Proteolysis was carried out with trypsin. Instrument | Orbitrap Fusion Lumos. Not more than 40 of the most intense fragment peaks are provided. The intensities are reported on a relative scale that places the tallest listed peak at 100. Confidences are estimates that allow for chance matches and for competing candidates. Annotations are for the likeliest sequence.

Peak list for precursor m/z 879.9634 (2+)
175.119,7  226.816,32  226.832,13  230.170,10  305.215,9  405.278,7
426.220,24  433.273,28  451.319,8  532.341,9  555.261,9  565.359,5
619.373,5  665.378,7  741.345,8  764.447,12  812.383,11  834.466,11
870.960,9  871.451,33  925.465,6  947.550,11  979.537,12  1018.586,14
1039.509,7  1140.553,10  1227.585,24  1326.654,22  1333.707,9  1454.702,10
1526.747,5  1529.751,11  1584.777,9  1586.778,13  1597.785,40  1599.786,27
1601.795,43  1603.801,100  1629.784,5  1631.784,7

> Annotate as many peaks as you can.
175.119 -> y1; 305.215 -> cleaved tag; 405.278 -> a1; 426.220 -> y3; 433.273 -> b1; 532.341 -> b2; 555.261 -> y4; 619.373 -> b3; 741.345 -> y5; 812.383 -> y6; 834.466 -> b5; 870.960 -> p-H2O^2; 871.451 -> p-NH3^2; 925.465 -> y7; 947.550 -> b6; 1018.586 -> b7; 1039.509 -> y8; 1140.553 -> y9; 1227.585 -> y10; 1326.654 -> y11; 1333.707 -> b9

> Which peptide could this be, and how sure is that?
(tmtpro)-QVSTNLAWEHNR
Est. probability: 0.99

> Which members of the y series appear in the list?
y1, y3, y4, y5, y6, y7, y8, y9, y10 and y11.

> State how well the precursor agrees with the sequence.
The theoretical value, m/z 879.9640, yields a relative error of -0.6 ppm.